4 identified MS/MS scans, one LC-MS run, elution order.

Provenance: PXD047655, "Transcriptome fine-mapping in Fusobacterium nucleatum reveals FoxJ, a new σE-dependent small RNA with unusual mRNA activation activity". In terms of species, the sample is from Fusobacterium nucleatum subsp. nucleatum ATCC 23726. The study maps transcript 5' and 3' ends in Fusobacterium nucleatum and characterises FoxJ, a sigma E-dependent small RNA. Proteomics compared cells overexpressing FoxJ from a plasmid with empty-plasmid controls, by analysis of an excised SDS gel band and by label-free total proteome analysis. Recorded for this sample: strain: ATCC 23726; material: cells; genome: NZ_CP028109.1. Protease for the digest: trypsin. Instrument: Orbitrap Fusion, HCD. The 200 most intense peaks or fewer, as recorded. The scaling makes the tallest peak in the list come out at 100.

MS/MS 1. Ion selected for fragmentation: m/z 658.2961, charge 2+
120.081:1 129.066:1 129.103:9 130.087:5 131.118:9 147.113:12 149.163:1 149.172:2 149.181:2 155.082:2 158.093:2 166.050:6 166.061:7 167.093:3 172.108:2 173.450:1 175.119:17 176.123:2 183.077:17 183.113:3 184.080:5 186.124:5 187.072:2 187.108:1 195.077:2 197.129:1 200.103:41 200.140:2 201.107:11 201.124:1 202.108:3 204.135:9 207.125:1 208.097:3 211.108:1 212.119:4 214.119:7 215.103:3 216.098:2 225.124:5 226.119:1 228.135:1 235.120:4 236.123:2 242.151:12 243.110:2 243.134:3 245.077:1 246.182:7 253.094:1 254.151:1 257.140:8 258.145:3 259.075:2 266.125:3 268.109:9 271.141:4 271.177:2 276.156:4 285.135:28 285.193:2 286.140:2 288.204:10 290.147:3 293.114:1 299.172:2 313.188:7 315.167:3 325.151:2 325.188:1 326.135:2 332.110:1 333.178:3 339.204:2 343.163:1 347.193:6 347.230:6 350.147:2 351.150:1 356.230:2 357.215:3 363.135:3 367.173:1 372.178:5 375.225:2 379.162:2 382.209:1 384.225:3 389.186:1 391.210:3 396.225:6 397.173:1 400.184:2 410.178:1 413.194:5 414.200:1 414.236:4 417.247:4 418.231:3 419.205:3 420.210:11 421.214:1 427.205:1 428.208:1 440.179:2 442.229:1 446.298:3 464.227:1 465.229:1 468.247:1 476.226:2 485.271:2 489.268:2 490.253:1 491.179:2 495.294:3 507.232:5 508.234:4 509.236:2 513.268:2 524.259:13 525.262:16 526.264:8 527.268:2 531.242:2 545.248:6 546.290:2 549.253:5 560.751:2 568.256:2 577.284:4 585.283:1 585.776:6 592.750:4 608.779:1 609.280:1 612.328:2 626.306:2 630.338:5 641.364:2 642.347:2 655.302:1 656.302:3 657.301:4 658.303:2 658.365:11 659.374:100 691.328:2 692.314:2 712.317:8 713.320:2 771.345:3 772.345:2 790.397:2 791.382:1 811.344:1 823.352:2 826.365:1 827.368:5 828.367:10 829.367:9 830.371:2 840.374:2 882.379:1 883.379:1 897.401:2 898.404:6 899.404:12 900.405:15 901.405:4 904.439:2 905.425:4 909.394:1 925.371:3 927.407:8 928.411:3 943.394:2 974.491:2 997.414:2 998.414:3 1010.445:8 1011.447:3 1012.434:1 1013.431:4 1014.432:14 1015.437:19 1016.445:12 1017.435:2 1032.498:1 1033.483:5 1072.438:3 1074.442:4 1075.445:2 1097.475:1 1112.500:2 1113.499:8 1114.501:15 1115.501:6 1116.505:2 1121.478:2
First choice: LQM[+15.9949]SQYESEGK 99%
Assigned peaks:
y1: 147.113
y2: 204.135
y3: 333.178
y4: 420.210
y5: 549.253
y6: 712.317
y7: 840.374
y8: 927.407
y9: 1074.442
b2: 242.151
b3: 389.186
y1-H2O: 129.103
y1-NH3: 130.087
y2-H2O: 186.124
y2-NH3: 187.108
y3-H2O: 315.167
y5-H2O: 531.242
y5-H2O^2+: 266.125
y7-NH3: 823.352
y8-H2O: 909.394
y9-CH4SO: 1010.445
y10-H2O^2+: 592.750
b2-NH3: 225.124
b3-CH4SO: 325.188
y4 isotope: 421.214
y6 isotope: 713.320
y8 isotope: 928.411
y9-CH4SO isotope: 1011.447
y9 isotope: 1075.445

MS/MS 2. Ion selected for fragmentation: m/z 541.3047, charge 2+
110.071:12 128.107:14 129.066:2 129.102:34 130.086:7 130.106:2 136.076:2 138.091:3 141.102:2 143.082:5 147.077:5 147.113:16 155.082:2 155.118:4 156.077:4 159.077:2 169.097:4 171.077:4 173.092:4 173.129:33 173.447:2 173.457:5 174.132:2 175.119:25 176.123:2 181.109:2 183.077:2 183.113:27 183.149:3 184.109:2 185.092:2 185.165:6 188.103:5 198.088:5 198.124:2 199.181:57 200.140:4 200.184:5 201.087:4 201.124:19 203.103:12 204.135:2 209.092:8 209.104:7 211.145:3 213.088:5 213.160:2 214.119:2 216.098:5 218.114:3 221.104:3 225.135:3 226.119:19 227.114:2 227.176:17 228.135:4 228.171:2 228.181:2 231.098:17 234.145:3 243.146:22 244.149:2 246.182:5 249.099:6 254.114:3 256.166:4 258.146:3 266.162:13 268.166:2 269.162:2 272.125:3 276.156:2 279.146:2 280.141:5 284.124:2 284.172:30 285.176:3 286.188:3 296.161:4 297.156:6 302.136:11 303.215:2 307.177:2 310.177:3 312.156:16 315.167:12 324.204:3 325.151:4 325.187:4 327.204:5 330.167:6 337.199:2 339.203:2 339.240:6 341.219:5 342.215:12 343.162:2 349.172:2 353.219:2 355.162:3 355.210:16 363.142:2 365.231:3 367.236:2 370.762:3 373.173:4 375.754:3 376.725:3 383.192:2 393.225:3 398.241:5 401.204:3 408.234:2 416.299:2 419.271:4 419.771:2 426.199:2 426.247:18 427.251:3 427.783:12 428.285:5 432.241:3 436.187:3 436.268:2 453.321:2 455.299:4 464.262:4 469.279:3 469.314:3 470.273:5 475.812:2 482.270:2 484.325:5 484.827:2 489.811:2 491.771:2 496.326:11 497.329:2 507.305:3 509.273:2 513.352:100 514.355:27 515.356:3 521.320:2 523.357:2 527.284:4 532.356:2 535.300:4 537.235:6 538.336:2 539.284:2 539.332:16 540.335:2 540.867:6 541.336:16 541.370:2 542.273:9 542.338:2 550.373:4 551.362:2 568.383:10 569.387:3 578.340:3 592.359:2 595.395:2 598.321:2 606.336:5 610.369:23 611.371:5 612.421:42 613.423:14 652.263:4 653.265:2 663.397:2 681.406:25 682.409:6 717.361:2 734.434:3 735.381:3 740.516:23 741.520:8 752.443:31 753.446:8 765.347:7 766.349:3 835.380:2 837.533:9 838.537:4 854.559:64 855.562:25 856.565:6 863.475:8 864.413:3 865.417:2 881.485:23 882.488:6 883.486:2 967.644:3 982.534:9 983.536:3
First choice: VTEAAALAAHK 99%
Assigned peaks:
y1: 147.113
y2: 284.172
y3: 355.210
y4: 426.247
y5: 539.332
y6: 610.369
y7: 681.406
y8: 752.443
y8^2+: 376.725
y9: 881.485
y10: 982.534
y10^2+: 491.771
b2: 201.124
b3: 330.167
b4: 401.204
y1-H2O: 129.102
y1-NH3: 130.086
y2-H2O: 266.162
y3-H2O: 337.199
y4-H2O: 408.234
y9-H2O: 863.475
y9-H2O^2+: 432.241
b2-H2O: 183.113
b3-H2O: 312.156
b4-H2O: 383.192
a2: 173.129
internal AAA: 214.119
internal EAA-H2O: 254.114
internal AAL: 256.166
internal EAA: 272.125
internal AAH: 280.141
internal TEA-H2O: 284.124
internal TEA: 302.136
internal AAAL: 327.204
internal EAAA: 343.162
internal TEAA: 373.173
internal LAAH: 393.225
imm. H: 110.071
y1-H2O isotope: 130.106
a2 isotope: 174.132
y2 isotope: 285.176
y4 isotope: 427.251
y5 isotope: 540.335
y6 isotope: 611.371
y7 isotope: 682.409
y8 isotope: 753.446
y9 isotope: 882.488
y9 2nd isotope: 883.486
y10 isotope: 983.536
Further peaks fit a co-eluting peptide: LINKVPLKR/2 at m/z 540.87, with y1 175.119, b2 227.176, y2 303.215, b3 341.219, y3 416.299, b4 469.314, y4 513.352, b5 568.383, y5 612.421, y6 740.516, y7 854.559, y8 967.644

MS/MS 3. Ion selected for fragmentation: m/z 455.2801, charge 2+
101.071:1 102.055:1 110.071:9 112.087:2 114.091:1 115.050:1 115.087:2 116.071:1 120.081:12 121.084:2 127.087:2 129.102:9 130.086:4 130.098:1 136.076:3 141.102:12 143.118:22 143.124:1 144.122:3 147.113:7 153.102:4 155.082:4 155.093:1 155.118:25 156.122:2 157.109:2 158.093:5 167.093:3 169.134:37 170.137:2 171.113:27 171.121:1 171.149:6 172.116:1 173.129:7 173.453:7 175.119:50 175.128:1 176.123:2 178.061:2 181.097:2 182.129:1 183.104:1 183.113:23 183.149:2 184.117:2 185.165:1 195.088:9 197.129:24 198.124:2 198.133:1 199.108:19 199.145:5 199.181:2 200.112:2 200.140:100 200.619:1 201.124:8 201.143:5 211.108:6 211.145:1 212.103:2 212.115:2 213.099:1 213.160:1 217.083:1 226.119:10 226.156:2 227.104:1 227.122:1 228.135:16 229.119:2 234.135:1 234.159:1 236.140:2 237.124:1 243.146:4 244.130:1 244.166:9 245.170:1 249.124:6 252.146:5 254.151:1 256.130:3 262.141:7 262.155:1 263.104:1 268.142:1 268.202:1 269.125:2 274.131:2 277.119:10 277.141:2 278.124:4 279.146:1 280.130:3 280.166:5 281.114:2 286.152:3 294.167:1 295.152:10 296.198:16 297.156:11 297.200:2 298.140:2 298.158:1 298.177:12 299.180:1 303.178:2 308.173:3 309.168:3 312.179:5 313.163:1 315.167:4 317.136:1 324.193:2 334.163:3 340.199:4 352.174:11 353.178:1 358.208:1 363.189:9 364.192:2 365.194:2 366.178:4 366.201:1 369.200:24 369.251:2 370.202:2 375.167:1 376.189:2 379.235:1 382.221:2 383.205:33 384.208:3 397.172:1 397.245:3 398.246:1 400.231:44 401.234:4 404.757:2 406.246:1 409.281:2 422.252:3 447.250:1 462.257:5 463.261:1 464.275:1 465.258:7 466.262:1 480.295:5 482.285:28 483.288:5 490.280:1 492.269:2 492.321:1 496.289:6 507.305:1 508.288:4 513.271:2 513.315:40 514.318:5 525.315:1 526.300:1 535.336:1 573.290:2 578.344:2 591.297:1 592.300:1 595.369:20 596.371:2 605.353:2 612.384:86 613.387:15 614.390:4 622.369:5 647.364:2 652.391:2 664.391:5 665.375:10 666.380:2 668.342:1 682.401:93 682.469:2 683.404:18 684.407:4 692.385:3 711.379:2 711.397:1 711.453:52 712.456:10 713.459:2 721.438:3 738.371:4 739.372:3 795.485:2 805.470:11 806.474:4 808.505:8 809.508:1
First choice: TPVVLPQR 99%
Assigned peaks:
y1: 175.119
y2: 303.178
y3: 400.231
y4: 513.315
y5: 612.384
y6: 711.453
y7: 808.505
y7^2+: 404.757
b2: 199.108
b3: 298.177
b4: 397.245
y1-H2O: 157.109
y1-NH3: 158.093
y2-NH3: 286.152
y3-H2O: 382.221
y3-NH3: 383.205
y4-NH3: 496.289
b2-H2O: 181.097
b3-H2O: 280.166
b4-H2O: 379.235
b5-H2O: 492.321
a2: 171.113
a4: 369.251
internal PVV: 296.198
internal PVVL: 409.281
imm. Q: 101.071
imm. R-NH3: 112.087
a2 isotope: 172.116
y1 isotope: 176.123
b2 isotope: 200.112
internal PVV isotope: 297.200
b3 isotope: 299.180
y3-NH3 isotope: 384.208
b4 isotope: 398.246
y3 isotope: 401.234
y4 isotope: 514.318
y5 isotope: 613.387
y5 2nd isotope: 614.390
y6 isotope: 712.456
y6 2nd isotope: 713.459
y7 isotope: 809.508
Further peaks fit a co-eluting peptide: NISLLGHR/2 at m/z 455.27, with b2 228.135, y2 312.179, b3 315.167, y3 369.200, y4 482.285, y5 595.369, y6 682.401, y7 795.485

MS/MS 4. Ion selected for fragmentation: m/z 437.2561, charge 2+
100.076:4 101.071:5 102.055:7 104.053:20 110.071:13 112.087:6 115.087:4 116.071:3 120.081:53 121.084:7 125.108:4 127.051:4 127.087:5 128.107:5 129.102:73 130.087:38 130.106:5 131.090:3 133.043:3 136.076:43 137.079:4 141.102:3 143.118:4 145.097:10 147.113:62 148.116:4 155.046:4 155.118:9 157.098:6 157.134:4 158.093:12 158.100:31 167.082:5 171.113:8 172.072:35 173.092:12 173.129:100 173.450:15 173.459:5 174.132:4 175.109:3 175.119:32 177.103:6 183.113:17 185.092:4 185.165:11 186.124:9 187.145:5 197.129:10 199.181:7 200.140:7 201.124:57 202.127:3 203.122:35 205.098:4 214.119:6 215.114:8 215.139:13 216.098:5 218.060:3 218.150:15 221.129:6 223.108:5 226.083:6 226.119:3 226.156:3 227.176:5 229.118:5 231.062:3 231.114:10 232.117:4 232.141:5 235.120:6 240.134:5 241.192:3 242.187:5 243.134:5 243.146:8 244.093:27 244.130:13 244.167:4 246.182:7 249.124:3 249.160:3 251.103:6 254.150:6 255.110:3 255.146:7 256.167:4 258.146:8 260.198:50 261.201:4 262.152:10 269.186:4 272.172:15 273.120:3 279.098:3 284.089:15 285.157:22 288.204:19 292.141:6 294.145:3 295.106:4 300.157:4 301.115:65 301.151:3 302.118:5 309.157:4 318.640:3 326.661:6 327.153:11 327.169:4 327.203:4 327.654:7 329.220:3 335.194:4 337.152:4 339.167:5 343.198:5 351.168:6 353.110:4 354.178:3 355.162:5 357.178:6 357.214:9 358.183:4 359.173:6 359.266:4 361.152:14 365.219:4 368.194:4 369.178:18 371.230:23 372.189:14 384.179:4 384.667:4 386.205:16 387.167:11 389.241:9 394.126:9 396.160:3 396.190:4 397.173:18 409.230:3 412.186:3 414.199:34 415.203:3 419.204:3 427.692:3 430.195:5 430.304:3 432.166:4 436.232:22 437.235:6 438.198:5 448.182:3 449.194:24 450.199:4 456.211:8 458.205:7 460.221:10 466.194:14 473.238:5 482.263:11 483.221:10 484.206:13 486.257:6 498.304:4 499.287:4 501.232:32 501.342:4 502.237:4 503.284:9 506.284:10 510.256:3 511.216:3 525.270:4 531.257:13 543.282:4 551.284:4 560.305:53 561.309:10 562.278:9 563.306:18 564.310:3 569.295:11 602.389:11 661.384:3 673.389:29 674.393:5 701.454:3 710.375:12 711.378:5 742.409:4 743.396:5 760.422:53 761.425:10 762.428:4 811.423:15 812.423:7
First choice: ISLGNEIK 99%
Assigned peaks:
y1: 147.113
y2: 260.198
y3: 389.241
y4: 503.284
y5: 560.305
y6: 673.389
y7: 760.422
b2: 201.124
b4: 371.230
y1-H2O: 129.102
y1-NH3: 130.087
y2-H2O: 242.187
y4-NH3: 486.257
y5-NH3: 543.282
y7-H2O: 742.409
y7-NH3: 743.396
b2-H2O: 183.113
b7-NH3: 710.375
a2: 173.129
internal SLG-H2O: 240.134
internal SLG: 258.146
internal LGN: 285.157
internal GNE: 301.115
internal NEI-H2O: 339.167
internal NEI: 357.178
internal SLGN: 372.189
internal LGNE: 414.199
imm. E: 102.055
y1-H2O isotope: 130.106
y1-NH3 isotope: 131.090
y1 isotope: 148.116
a2 isotope: 174.132
b2 isotope: 202.127
y2 isotope: 261.201
internal GNE isotope: 302.118
internal LGNE isotope: 415.203
y5 isotope: 561.309
y6 isotope: 674.393
b7-NH3 isotope: 711.378
y7 isotope: 761.425
y7 2nd isotope: 762.428